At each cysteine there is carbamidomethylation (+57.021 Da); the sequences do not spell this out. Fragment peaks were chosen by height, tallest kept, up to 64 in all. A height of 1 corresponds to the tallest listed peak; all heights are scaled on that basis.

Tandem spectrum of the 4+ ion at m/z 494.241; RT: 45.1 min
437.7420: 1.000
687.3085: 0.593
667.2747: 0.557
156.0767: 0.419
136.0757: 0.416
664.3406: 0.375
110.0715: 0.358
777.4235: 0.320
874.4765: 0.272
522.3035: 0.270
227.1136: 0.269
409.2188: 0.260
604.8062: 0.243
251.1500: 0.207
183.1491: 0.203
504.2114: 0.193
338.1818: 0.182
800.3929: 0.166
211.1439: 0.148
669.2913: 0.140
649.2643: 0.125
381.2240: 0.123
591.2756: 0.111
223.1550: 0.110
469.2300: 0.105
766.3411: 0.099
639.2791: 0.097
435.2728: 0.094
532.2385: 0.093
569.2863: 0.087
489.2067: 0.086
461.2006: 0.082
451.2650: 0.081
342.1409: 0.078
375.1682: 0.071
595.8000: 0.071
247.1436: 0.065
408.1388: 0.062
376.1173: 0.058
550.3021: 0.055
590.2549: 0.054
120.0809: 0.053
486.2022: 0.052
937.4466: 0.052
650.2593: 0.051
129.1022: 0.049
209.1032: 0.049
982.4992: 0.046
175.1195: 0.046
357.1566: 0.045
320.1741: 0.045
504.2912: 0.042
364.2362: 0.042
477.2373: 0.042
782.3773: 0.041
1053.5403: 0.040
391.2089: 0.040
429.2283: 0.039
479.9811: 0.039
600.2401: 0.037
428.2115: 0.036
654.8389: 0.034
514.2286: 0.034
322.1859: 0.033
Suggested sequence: KMDEYVASLHLPTFDAH
Match confidence: high
Modifications: none
Monoisotopic mass: 1972.9353 Da
Backbone bonds with an ion: 13 of 16
From protein: Adenosylhomocysteinase 3 (AHCYL2, Q96HN2)
Residues: 568-584
Protein's organism: Homo sapiens
Measured neutral mass: 1972.935 Da
Stretches of unproven order: K1-D3, S8-L9
Marked peaks:
- y1, 156.0767
- y2, 227.1136
- y3, 342.1409
- y4, 489.2067
- y5, 590.2549
- y6, 687.3085
- y7, 800.3929
- y8, 937.4466
- y8 2+, 469.2300
- y10 2+, 569.2863
- y11 2+, 604.8062
- b3, 375.1682
- b4, 504.2114
- b5, 667.2747
- b6, 766.3411
- y2-H2O, 209.1032
- y6-H2O, 669.2913
- y7-H2O, 782.3773
- y11-H2O 2+, 595.8000
- b3-H2O, 357.1566
- b4-H2O, 486.2022
- b5-H2O, 649.2643
- a5, 639.2791
- int LP-CO, 183.1491
- int LP, 211.1439
- int LH-CO, 223.1550
- int LH, 251.1500
- int SLH, 338.1818
- int LHL, 364.2362
- int MDE, 376.1173
- int DEY, 408.1388
- int ASLH, 409.2188
- int SLHL, 451.2650
- int PTFD, 461.2006
- int PTFDA, 532.2385
- Imm-H, 110.0715
- Imm-F, 120.0809
- Imm-Y, 136.0757

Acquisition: The biological material was derived from Homo sapiens. Ion dissociation was performed by HCD.